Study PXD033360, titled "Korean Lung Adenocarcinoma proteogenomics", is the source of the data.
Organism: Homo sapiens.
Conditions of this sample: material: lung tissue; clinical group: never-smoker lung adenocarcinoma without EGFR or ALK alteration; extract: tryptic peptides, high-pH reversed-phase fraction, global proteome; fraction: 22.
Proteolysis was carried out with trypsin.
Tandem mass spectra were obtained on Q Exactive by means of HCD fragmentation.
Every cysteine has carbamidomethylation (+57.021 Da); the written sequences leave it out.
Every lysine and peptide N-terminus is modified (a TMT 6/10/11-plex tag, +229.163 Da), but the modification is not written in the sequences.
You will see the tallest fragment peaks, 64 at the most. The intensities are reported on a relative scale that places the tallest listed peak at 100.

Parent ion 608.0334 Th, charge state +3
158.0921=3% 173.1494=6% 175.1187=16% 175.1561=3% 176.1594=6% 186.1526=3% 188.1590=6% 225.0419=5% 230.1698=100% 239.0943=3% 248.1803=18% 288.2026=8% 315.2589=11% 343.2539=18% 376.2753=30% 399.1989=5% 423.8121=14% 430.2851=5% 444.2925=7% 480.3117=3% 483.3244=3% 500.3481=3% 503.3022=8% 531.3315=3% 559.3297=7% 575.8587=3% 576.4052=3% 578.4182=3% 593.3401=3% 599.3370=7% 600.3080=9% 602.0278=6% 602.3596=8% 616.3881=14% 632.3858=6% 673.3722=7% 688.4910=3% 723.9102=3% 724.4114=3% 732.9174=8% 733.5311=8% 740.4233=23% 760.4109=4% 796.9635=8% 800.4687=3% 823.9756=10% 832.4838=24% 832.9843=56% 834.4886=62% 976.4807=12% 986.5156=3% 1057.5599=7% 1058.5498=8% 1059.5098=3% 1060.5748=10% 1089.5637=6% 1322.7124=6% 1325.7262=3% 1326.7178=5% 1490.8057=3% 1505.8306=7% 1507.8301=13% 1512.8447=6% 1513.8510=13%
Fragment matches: y1 +K at 376.2753, y2 +K at 733.5311, y3++ +I at 423.8121, y7++ at 632.3858, y9++ +SE at 740.4233, b1 +L at 343.2539, b2 +S at 430.2851, b3 +E at 559.3297, b4 +N at 673.3722, b5 +S at 760.4109, b7 +SE at 976.4807, b8 +I at 1089.5637, b9++ +K at 723.9102, a1 at 315.2589, a3 at 531.3315, precursor-H2O+++ at 602.0278, precursor-NH3+++ at 602.3596, whole tag at 230.1698, b9++ 13C at 724.4114
Suggested sequence: LSENSSEIKK
Confidence: 99%
Chemical formula: C71[13C]12H143N16[15N]3O25
Calculated monoisotopic mass: 1821.0816 Da
Precursor error: -1.8 ppm
Cleavages seen: 8 of 9
Protein match: Vacuolar protein sorting-associated protein 8 homolog (VPS8, Q8N3P4)
Taxon: Homo sapiens
Order not fixed by the main ion series: S6-E7
Further peaks fit a co-eluting peptide: SSVLPSPSGR (2+), giving y1 at 175.1187, b3 at 503.3022, y6 at 600.3080, b4 at 616.3881, b6 at 800.4687